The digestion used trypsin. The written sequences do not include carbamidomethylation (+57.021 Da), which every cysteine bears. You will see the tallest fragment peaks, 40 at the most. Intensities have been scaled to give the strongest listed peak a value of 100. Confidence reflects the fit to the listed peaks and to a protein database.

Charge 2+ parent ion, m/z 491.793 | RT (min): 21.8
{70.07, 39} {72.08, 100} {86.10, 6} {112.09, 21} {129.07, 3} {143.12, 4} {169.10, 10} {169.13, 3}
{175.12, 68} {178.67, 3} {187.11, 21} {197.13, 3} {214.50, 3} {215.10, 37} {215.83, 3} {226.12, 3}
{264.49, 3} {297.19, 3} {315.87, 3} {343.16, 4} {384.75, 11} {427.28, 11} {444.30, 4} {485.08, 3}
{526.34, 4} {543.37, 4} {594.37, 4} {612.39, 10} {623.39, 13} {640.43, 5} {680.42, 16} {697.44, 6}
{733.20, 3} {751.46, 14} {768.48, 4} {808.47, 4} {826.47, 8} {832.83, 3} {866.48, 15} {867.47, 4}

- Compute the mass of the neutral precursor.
  981.571 Da, which is the difference m/z − 1.00728 multiplied by 2.

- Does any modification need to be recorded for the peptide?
  No, nothing to report.

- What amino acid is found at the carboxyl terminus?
  That is arginine (R).

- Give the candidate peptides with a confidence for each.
  1. VDAGPVLRR (very strong)

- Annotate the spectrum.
  72.08 [V immonium], 175.12 [y1], 70.07 [P immonium], 215.10 [b2], 187.11 [a2], 112.09 [R-17 immonium], 680.42 [y6-17], 866.48 [y8-17], 751.46 [y7-17], 623.39 [y5-17], 384.75 [y7^2+], 427.28 [y3-17], 86.10 [L/I immonium], 697.44 [y6], 640.43 [y5], 808.47 [b8], 343.16 [b4], 768.48 [y7], 444.30 [y3], 543.37 [y4], 526.34 [y4-17], 129.07 [int AG], 226.12 [int AGP], 169.13 [int PV-28], 197.13 [int PV]

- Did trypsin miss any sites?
  Count: 1. Location: after R8.

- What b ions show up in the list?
  b2, b4 and b8.

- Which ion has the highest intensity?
  The ion V immonium gives the peak at m/z 72.08; it corresponds to the immonium ion of valine.